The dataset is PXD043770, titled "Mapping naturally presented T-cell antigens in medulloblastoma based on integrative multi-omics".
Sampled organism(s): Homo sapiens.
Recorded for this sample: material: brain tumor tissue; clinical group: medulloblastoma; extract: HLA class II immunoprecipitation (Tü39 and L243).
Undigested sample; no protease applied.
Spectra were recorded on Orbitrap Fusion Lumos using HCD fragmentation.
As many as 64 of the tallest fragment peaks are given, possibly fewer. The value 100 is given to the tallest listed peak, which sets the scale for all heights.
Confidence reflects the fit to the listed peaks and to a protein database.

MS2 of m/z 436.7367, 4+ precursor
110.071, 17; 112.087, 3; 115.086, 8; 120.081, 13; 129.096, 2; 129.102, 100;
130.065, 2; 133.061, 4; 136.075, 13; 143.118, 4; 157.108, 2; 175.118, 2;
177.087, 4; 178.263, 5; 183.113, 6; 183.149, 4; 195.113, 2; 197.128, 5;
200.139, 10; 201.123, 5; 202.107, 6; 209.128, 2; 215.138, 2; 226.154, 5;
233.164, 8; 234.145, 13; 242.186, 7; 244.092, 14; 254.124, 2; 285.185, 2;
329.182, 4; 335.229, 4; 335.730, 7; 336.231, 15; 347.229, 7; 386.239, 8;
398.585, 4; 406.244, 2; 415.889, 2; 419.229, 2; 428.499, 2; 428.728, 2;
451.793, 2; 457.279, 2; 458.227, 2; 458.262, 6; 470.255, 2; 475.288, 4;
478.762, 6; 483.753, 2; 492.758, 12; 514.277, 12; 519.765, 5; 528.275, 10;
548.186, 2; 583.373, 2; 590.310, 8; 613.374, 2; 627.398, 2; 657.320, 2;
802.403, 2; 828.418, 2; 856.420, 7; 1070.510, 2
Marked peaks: {"234.145": "y2+", "347.229": "y3+", "475.288": "y4+", "590.310": "y5+", "200.139": "b2+", "329.182": "b3+", "458.227": "b4+", "428.728": "b7++", "492.758": "b8++", "528.275": "b9++", "457.279": "y4-H2O+", "458.262": "y4-NH3+", "514.277": "y9-NH3++", "183.113": "b2-NH3+", "483.753": "b8-H2O++", "519.765": "b9-NH3++", "112.087": "Imm-R-NH3"}
Proposed peptide: AKEELERQAVDQIKS
Certainty: 99%
Precursor mass error: +0.8 ppm | Explained intensity: 26% | Bonds covered: 10 of 14 | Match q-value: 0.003 | Organism: Homo sapiens | Precursor neutral mass: 1742.918 Da | Residues the ladder does not order: A1-K2, L5-R7, K14-S15